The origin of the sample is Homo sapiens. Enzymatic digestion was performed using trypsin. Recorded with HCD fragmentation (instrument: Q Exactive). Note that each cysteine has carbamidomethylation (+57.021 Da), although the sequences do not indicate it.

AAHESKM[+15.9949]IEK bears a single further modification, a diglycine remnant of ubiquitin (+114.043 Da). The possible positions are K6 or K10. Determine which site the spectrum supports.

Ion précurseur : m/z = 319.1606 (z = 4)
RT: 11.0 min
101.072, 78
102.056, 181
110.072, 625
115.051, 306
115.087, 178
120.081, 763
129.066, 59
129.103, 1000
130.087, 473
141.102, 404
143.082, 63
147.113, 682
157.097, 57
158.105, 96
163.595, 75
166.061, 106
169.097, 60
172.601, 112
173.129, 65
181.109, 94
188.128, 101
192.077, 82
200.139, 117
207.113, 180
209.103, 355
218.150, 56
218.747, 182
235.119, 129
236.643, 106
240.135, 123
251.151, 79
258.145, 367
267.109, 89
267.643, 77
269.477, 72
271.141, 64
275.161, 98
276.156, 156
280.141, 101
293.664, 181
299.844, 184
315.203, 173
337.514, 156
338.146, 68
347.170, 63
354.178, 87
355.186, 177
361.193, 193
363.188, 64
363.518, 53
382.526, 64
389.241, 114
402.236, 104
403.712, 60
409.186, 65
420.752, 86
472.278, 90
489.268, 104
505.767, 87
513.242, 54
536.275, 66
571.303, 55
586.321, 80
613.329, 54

Localization to K6 is in line with y(1) at 147.113, y(2) at 276.156 and y(3) at 389.241; localization to K10 is not. Site = K6; peptide = AAHESK[+114.0429]M[+15.9949]IEK.

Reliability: 0.99
Fragment ions:
102.06 immonium E
110.07 immonium H
115.09 a(2)
129.10 y(1)-H2O
130.09 y(1)-NH3
143.08 b(2)
147.11 y(1)
258.15 y(2)-H2O
276.16 y(2)
280.14 b(3)
338.15 int. AHE
389.24 y(3)
409.19 b(4)
472.28 y(4)-CH4SO
536.28 y(4)